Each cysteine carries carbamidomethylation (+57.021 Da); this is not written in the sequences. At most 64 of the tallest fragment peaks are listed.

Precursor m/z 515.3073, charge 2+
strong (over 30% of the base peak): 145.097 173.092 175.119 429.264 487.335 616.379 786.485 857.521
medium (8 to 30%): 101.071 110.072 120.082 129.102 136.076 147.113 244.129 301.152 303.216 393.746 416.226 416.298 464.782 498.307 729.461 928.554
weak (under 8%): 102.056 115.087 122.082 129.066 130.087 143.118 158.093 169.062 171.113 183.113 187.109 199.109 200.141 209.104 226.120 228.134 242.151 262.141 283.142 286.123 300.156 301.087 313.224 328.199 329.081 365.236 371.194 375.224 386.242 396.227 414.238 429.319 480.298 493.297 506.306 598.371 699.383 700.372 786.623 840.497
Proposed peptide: TAAGLEAIKR
Confidence in the match: secure
Mods: none
Backbone bonds with an ion: 9 of 9
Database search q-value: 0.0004
Species: Burkholderia thailandensis
Measured neutral mass: 1028.600 Da
Ions assigned: internal AG-CO = 101.07 | imm E = 102.06 | internal AG = 129.07 | internal GL-CO = 143.12 | a2 = 145.10 | y1-NH3 = 158.09 | internal GL = 171.11 | b2 = 173.09 | y1 = 175.12 | b3-H2O = 226.12 | internal AGL = 242.15 | b3 = 244.13 | b4-H2O = 283.14 | internal GLE = 300.16 | b4 = 301.15 | y2 = 303.22 | internal AIK = 313.22 | y6++ = 365.24 | internal AGLE = 371.19 | a5 = 386.24 | y7++ = 393.75 | b5-H2O = 396.23 | b5 = 414.24 | y3 = 416.30 | y8++ = 429.26 | y9++ = 464.78 | y4 = 487.34 | p-H2O++ = 506.31 | y5-H2O = 598.37 | y5 = 616.38 | y6 = 729.46 | y7 = 786.49 | y8-NH3 = 840.50 | y8 = 857.52 | y9 = 928.55

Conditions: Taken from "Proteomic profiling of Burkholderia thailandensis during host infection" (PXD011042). Organisms in this study: Homo sapiens and Burkholderia thailandensis. Experimental condition: extract: total lysate (input); fraction: gel band 10. Proteins were subjected to digestion with trypsin. Recorded on Q Exactive.